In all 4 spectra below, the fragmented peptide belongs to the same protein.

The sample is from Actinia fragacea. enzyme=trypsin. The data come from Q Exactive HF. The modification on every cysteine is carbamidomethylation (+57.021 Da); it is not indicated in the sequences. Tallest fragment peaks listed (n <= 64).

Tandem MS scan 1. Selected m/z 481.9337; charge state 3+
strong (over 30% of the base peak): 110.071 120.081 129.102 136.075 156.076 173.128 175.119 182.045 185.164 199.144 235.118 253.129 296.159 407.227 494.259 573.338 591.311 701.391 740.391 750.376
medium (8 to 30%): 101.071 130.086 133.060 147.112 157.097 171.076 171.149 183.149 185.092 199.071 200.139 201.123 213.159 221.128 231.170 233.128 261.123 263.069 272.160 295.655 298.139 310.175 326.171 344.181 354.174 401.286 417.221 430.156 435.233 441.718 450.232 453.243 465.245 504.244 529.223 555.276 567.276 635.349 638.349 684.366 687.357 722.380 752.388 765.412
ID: AKQPLDSLPSPYK [99%]
Identified fragments: imm(Q) 101.071 | y1-H2O+ 129.102 | y1-NH3+ 130.086 | imm(Y) 136.075 | y1+ 147.112 | b2+ 200.139 | y5++ 296.159 | y2+ 310.175 | internal PLD 326.171 | y3+ 407.227 | y4+ 494.259 | y5+ 591.311 | b6-H2O+ 635.349 | b7-H2O+ 722.380 | b7+ 740.391

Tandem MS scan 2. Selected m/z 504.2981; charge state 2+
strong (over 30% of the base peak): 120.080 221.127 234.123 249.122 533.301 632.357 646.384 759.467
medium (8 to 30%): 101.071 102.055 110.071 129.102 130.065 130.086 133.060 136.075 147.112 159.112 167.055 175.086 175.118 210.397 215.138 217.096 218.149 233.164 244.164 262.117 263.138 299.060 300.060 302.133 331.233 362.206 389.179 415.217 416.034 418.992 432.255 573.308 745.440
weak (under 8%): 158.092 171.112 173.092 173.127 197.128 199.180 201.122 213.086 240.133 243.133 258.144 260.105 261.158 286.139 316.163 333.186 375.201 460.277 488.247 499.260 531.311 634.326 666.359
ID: TFLLTVSAR [99%]
Identified fragments: imm(F) 120.080 | y1-NH3+ 158.092 | internal TV-CO 173.127 | y1+ 175.118 | internal LT-H2O 197.128 | internal TV 201.122 | internal LT 215.138 | a2+ 221.127 | internal FL-CO 233.164 | internal VSA-H2O 240.133 | b2+ 249.122 | internal VSA 258.144 | internal FL 261.158 | y3-NH3+ 316.163 | y3+ 333.186 | b3+ 362.206 | y4+ 432.255 | y5+ 533.301 | y6+ 646.384 | y7+ 759.467
Further peaks fit a co-eluting peptide: NFLTAELAK, 2+, precursor 503.78. Ions: y1+ 147.112 | y2+ 218.149 | b2+ 262.117 | y3+ 331.233 | b3+ 375.201 | y4+ 460.277 | y5+ 531.311 | y6+ 632.357 | y7+ 745.440

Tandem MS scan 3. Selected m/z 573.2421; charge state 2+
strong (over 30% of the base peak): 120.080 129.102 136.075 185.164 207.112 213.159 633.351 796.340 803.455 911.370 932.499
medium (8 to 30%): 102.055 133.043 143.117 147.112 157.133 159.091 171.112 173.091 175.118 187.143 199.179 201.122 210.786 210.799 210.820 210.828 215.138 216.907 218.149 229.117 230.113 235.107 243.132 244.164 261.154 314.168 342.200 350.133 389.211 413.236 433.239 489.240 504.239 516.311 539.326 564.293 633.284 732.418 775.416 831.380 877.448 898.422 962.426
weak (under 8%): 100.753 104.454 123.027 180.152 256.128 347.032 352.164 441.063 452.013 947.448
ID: SFDYEDVDR [99%]
Identified fragments: imm(E) 102.055 | imm(F) 120.080 | imm(Y) 136.075 | y1+ 175.118 | a2+ 207.112 | b2+ 235.107 | b3+ 350.133 | y3+ 389.211 | y4+ 504.239 | y5+ 633.284 | y6+ 796.340 | y7+ 911.370
Further peaks fit a co-eluting peptide: VLEAVSITANK, 2+, precursor 572.83. Ions: y1+ 147.112 | b2+ 213.159 | y2+ 261.154 | b3+ 342.200 | b4+ 413.236 | y4+ 433.239 | y6+ 633.351 | y7+ 732.418 | y8+ 803.455 | y9+ 932.499

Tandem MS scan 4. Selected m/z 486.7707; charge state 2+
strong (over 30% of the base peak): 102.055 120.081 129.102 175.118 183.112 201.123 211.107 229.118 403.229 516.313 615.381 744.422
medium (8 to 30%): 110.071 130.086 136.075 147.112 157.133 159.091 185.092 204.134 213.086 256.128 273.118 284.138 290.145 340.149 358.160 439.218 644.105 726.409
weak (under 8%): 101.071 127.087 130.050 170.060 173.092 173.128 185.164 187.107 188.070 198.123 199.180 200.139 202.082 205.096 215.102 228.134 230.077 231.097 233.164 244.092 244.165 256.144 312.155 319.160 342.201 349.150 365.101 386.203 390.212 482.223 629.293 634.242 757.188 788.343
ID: EVEVIIDR [99%]
Identified fragments: a1+ 102.055 | y1+ 175.118 | a2+ 201.123 | b2-H2O+ 211.107 | b2+ 229.118 | y2-NH3+ 273.118 | y2+ 290.145 | b3-H2O+ 340.149 | internal EVI 342.201 | b3+ 358.160 | y3-NH3+ 386.203 | y3+ 403.229 | b4-H2O+ 439.218 | y4+ 516.313 | y5+ 615.381 | y6-H2O+ 726.409 | y6+ 744.422

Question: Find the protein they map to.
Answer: Protocadherin-like protein (LOC116305383, A0A6P8IZC5, Actinia tenebrosa).